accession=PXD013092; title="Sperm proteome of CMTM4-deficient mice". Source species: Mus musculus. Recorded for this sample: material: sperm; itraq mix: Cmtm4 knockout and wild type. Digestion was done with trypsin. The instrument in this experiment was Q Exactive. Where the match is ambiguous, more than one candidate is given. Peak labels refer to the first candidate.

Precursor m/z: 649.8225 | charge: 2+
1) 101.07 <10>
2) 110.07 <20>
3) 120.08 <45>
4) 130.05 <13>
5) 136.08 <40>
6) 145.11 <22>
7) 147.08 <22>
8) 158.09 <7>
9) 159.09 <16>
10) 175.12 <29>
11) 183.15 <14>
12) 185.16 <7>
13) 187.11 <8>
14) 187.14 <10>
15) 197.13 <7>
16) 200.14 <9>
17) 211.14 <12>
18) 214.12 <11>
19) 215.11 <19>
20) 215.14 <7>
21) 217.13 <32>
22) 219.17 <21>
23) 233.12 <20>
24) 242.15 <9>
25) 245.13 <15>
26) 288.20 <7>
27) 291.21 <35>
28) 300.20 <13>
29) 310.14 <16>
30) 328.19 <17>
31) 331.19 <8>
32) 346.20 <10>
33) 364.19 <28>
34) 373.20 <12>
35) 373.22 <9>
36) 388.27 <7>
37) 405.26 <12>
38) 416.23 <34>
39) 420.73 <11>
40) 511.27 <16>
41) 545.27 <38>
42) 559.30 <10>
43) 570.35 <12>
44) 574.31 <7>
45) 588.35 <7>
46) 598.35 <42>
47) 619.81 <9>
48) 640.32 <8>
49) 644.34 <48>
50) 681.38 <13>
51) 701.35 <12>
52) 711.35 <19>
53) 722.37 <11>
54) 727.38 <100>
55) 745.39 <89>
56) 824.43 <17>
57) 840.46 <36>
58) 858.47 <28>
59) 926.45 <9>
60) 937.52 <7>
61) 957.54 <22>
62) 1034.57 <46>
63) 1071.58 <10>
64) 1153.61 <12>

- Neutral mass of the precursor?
  1297.630 Da, from (m/z − 1.00728) × 2.

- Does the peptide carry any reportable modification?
  Affirmative: an iTRAQ 4-plex tag on the N-terminus and oxidation on M5.

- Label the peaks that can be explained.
  147.08 is y1 +Q | 310.14 is y2 +Y | 331.19 is b1 +[+144.1021]-W | 598.35 is b4 +GPL | 745.39 is b5 +M[+15.9949] | 130.05 is y1-NH3 | 681.38 is b5-CH4SO | 727.38 is b5-H2O | 824.43 is b6-H2O | 570.35 is a4 | 101.07 is imm. Q | 120.08 is imm. F | 136.08 is imm. Y | 159.09 is imm. W | 145.11 is intact tag

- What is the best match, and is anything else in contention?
  [+144.1021]-WGPLM[+15.9949]PFYQ (confident)

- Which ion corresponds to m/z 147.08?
  m/z 147.08 is assigned as y1, that is, the last residue (Q), charge 1+.